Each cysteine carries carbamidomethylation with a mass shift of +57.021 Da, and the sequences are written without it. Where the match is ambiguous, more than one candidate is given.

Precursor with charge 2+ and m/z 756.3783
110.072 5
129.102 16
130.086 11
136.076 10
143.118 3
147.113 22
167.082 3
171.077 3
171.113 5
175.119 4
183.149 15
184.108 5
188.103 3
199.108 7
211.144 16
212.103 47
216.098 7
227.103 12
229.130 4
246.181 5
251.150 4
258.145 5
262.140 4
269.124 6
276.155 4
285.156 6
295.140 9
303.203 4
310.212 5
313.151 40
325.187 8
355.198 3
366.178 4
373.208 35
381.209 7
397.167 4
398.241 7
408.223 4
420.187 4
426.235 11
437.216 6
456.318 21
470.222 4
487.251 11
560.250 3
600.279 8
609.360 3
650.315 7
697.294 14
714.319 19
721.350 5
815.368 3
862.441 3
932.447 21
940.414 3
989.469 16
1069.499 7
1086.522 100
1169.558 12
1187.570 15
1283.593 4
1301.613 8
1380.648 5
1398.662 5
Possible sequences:
  IPNTPGPNAYNPEK [99%]
Modifications: none; Molecular formula: C67H102N18O22; Theoretical neutral mass: 1510.7416 Da; Precursor mass error: +0.3 ppm; Residues whose order the peaks leave open: P7-N8
Explained peaks: 1086.522 (y10+) | 212.103 (int. PN) | 313.151 (int. PNT) | 373.208 (y3+) | 147.113 (y1+) | 932.447 (y8+) | 211.144 (b2+) | 129.102 (y1-H2O+) | 989.469 (y9+) | 1187.570 (y11+) | 183.149 (a2+) | 1169.558 (y11-H2O+) | 227.103 (int. PE) | 130.086 (y1-NH3+) | 487.251 (y4+) | 426.235 (b4+) | 136.076 (immonium Y) | 295.140 (int. PNT-H2O) | 600.279 (int. PGPNAY) | 1301.613 (y12+) | 325.187 (b3+) | 650.315 (y5+) | 398.241 (a4+) | 216.098 (int. NT) | 1069.499 (y10-NH3+) | 199.108 (int. TP) | 269.124 (int. GPN) | 437.216 (int. PGPNA) | 1380.648 (y13-H2O+) | 1398.662 (y13+) | 258.145 (y2-H2O+) | 171.113 (int. TP-CO) | 184.108 (int. PN-CO) | 721.350 (y6+) | 276.155 (y2+) | 366.178 (int. PGPN) | 1283.593 (y12-H2O+) | 408.223 (b4-H2O+) | 470.222 (y4-NH3+) | 560.250 (int. PNAYN) | 188.103 (int. NT-CO) | 355.198 (y3-H2O+) | 862.441 (b9+)

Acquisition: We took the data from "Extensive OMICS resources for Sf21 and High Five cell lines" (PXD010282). Species in the dataset: Spodoptera frugiperda and Trichoplusia ni. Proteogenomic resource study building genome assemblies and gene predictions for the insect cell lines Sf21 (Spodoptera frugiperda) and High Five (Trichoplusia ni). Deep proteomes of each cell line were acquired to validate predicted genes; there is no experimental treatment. Conditions of this sample: strain: Sf21; material: cells; extract: tryptic peptides, high pH reversed-phase prefractionated; method: MaxQuant Andromeda peak list, HCD FTMS. Proteolytic enzyme: trypsin. Processing: isotope clusters collapsed and converted to charge 1; other peaks left as measured.